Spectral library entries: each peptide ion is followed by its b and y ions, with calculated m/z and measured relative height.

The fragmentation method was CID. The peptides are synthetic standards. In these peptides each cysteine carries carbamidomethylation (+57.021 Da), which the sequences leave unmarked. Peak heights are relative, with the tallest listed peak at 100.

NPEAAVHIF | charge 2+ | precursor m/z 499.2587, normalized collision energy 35
166.086	54	y1+
212.103	9	b2+
258.152	3	y4++
279.170	15	y2+
293.671	7	y5++
329.190	9	y6++
341.146	9	b3+
360.177	33	b7++
393.711	15	y7++
412.183	8	b4+
416.229	100	y3+
416.719	100	b8++
442.237	90	y8++
483.220	22	b5+
515.298	14	y4+
582.288	6	b6+
586.335	16	y5+
657.372	27	y6+
719.347	24	b7+
786.414	16	y7+
832.431	71	b8+
883.467	3	y8+

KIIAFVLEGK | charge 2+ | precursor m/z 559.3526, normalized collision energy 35
204.134	16	y2+
242.186	11	b2+
273.168	1	y5++
287.192	1	b5++
333.177	5	y3+
355.270	8	b3+
382.221	1	y7++
393.268	1	b7++
426.307	9	b4+
438.763	2	y8++
446.261	9	y4+
486.300	4	b9++
495.305	2	y9++
545.329	18	y5+
573.376	8	b5+
672.444	8	b6+
692.398	24	y6+
763.435	44	y7+
785.528	6	b7+
876.519	100	y8+
914.571	25	b8+
971.592	8	b9+
989.603	65	y9+

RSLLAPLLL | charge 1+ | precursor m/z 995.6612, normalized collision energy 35
357.224	5	b3+
358.270	1	y3+
455.323	26	y4+
470.309	11	b4+
526.360	7	y5+
541.346	26	b5+
638.398	7	b6+
639.444	2	y6+
751.482	34	b7+
752.528	4	y7+
839.560	3	y8+
864.567	100	b8+

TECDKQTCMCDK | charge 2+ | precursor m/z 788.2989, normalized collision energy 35
231.098	2	b2+
262.140	3	y2+
391.128	3	b3+
422.170	12	y3+
471.678	1	y7++
506.155	11	b4+
535.725	6	y8++
553.211	14	y4+
593.238	2	y9++
634.250	5	b5+
657.733	1	b10++
673.254	100	y10++
713.242	22	y5+
715.246	6	b11++
737.775	7	y11++
762.309	22	b6+
814.289	39	y6+
863.356	9	b7+
942.348	30	y7+
1023.387	7	b8+
1070.443	30	y8+
1154.427	9	b9+
1185.470	15	y9+
1314.458	5	b10+
1345.500	9	y10+
1429.485	16	b11+
1474.543	1	y11+

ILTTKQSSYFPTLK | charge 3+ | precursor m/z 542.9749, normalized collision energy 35
181.126	1	y3++
227.175	8	b2+
229.652	1	y4++
260.197	1	y2+
279.186	1	b5++
303.186	1	y5++
328.223	1	b3+
343.216	1	b6++
361.245	1	y3+
384.718	2	y6++
386.732	1	b7++
428.234	1	y7++
429.271	1	b4+
430.248	1	b8++
458.297	6	y4+
471.750	1	y8++
511.779	1	b9++
535.779	1	y9++
557.366	1	b5+
585.314	1	b10++
599.827	1	y10++
605.366	6	y5+
650.351	3	y11++
684.364	1	b12++
685.424	1	b6+
700.875	100	y12++
740.906	1	b13++
757.417	7	y13++
768.429	6	y6+
772.456	1	b7+
855.461	1	y7+
859.488	1	b8+
942.493	1	y8+
1022.552	1	b9+
1070.552	1	y9+
1169.620	1	b10+
1367.721	1	b12+

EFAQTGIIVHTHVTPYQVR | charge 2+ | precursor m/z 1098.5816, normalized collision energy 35
348.155	1	b3+
402.246	2	y3+
476.214	1	b4+
550.796	1	y9++
565.309	3	y4+
577.262	2	b5+
599.317	3	b11++
619.325	4	y10++
634.283	2	b6+
662.362	55	y5+
668.860	2	y11++
717.380	1	b13++
747.367	7	b7+
763.410	67	y6+
767.904	1	b14++
816.431	1	b15++
860.978	20	y15++
862.478	28	y7+
925.008	7	y16++
959.520	6	b9+
960.526	19	y17++
961.992	1	b17++
999.537	55	y8+
1096.579	1	b10+
1100.585	3	y9+
1197.626	19	b11+
1237.644	100	y10+
1334.685	12	b12+
1336.712	60	y11+
1433.754	41	b13+
1449.796	41	y12+
1534.801	21	b14+
1562.880	5	y13+
1619.902	12	y14+
1631.854	1	b15+
1720.949	6	y15+
1794.917	3	b16+
1849.008	1	y16+
1922.976	2	b17+

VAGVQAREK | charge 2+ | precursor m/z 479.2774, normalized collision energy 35
147.113	3	y1+
171.113	8	b2+
228.134	8	b3+
252.150	1	y4++
276.155	6	y2+
316.180	5	y5++
327.203	12	b4+
341.703	4	b7++
365.714	20	y6++
394.225	86	y7++
406.225	7	b8++
429.743	100	y8++
432.257	18	y3+
455.261	21	b5+
503.294	29	y4+
526.298	1	b6+
631.352	60	y5+
682.399	11	b7+
730.421	5	y6+
787.442	26	y7+
811.442	14	b8+
858.479	4	y8+

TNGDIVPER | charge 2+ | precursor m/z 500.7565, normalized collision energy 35
175.119	9	y1+
216.098	16	b2+
273.119	2	b3+
304.162	2	y2+
307.187	1	y5++
388.146	11	b4+
393.211	1	y7++
401.214	100	y3+
450.233	2	y8++
600.299	35	b6+
613.367	22	y5+
697.352	1	b7+
728.394	7	y6+
785.415	48	y7+
826.394	2	b8+
899.458	1	y8+

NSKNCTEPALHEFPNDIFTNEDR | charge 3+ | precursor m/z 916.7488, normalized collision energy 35
267.119	1	y4++
290.146	2	y2+
330.177	4	b3+
391.177	3	y6++
419.188	4	y3+
444.220	8	b4+
466.201	1	b8++
505.233	6	y8++
533.231	4	y4+
558.261	7	b10++
562.254	2	y9++
604.251	6	b5+
610.781	10	y10++
626.791	15	b11++
634.279	8	y5+
684.315	9	y11++
691.312	27	b12++
705.298	9	b6+
764.846	30	b13++
781.348	27	y6+
813.372	11	b14++
817.366	53	y13++
834.341	26	b7+
870.394	35	b15++
894.432	100	y7+
909.426	3	y15++
927.907	7	b16++
931.394	3	b8+
957.953	68	y16++
984.449	17	b17++
1002.431	9	b9+
1009.458	7	y8+
1022.474	15	y17++
1072.998	12	y18++
1108.507	7	b19++
1115.515	22	b10+
1123.501	18	y9+
1153.013	20	y19++
1165.529	16	b20++
1210.035	68	y20++
1220.554	86	y10+
1230.050	5	b21++
1252.574	8	b11+
1274.082	8	y21++
1287.564	9	b22++
1317.598	2	y22++
1367.623	32	y11+
1381.616	6	b12+
1496.665	12	y12+
1528.685	6	b13+
1625.738	1	b14+
1633.724	3	y13+
1914.898	1	y16+

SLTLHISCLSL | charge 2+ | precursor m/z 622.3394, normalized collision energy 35
201.123	4	b2+
219.134	23	y2+
302.171	1	b3+
332.218	5	y3+
333.203	1	b6++
415.215	1	y7++
415.255	1	b4+
456.734	3	b8++
492.249	11	y4+
513.276	20	b9++
522.281	6	y9++
552.314	5	b5+
556.792	100	b10++
578.823	1	y10++
579.281	7	y5+
665.398	10	b6+
692.365	4	y6+
752.430	14	b7+
829.424	5	y7+
912.461	18	b8+
942.508	3	y8+
1025.545	85	b9+
1043.555	11	y9+
1112.577	9	b10+

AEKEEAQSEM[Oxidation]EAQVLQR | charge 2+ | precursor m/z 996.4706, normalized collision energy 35
303.178	13	y2+
329.182	3	b3+
416.262	46	y3+
437.201	1	b8++
458.225	24	b4+
515.330	44	y4+
560.277	3	y9++
575.240	1	b10++
587.267	20	b5+
639.761	3	b11++
643.389	34	y5+
658.304	18	b6+
675.280	4	b12++
714.426	63	y6+
739.309	1	b13++
767.862	2	y13++
786.363	37	b7+
832.383	2	y14++
843.468	33	y7+
845.385	2	b15++
873.395	15	b8+
909.415	3	b16++
960.952	7	y16++
990.504	6	y8+
1002.437	6	b9+
1119.546	26	y9+
1149.473	10	b10+
1206.578	100	y10+
1278.515	25	b11+
1334.637	42	y11+
1349.553	21	b12+
1405.674	55	y12+
1477.611	25	b13+
1534.717	26	y13+
1576.680	46	b14+
1663.759	18	y14+
1689.764	16	b15+
1817.822	17	b16+

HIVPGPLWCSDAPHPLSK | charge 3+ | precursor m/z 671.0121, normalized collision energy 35
224.139	1	b4++
234.145	4	y2+
251.150	12	b2+
291.174	3	y5++
301.176	4	b6++
339.700	5	y6++
347.229	2	y3+
350.219	17	b3+
357.719	3	b7++
375.219	6	y7++
432.732	1	y8++
444.282	36	y4+
447.271	1	b4+
450.758	13	b8++
476.248	4	y9++
504.293	10	b5+
530.773	3	b9++
556.264	12	y10++
574.289	2	b10++
581.341	3	y5+
601.346	1	b6+
631.803	1	b11++
649.303	15	y11++
678.393	16	y6+
714.430	42	b7+
715.848	12	b13++
749.430	13	y7+
754.372	2	y13++
782.882	4	y14++
784.377	46	b14++
831.409	100	y15++
832.904	5	b15++
864.457	17	y8+
889.446	18	b16++
900.509	17	b8+
932.962	12	b17++
937.485	11	y17++
951.489	29	y9+
1060.540	3	b9+
1111.520	17	y10+
1147.572	1	b10+
1262.599	6	b11+
1297.599	3	y11+
1333.636	4	b12+
1410.683	1	y12+
1430.688	1	b13+
1564.758	1	y14+
1661.810	1	y15+

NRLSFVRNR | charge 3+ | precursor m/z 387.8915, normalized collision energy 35
136.079	2	b2++
145.085	2	y2++
175.119	72	y1+
223.135	3	y3++
236.137	4	b4++
271.151	27	b2+
272.669	35	y4++
289.162	31	y2+
309.672	15	b5++
346.204	22	y5++
359.206	28	b6++
384.235	1	b3+
389.720	3	y6++
437.256	46	b7++
445.263	12	y3+
446.262	100	y7++
471.267	34	b4+
494.278	100	b8++
524.312	14	y8++
544.331	5	y4+
618.336	49	b5+
691.400	1	y5+
717.404	5	b6+
778.432	1	y6+
873.505	1	b7+
891.516	1	y7+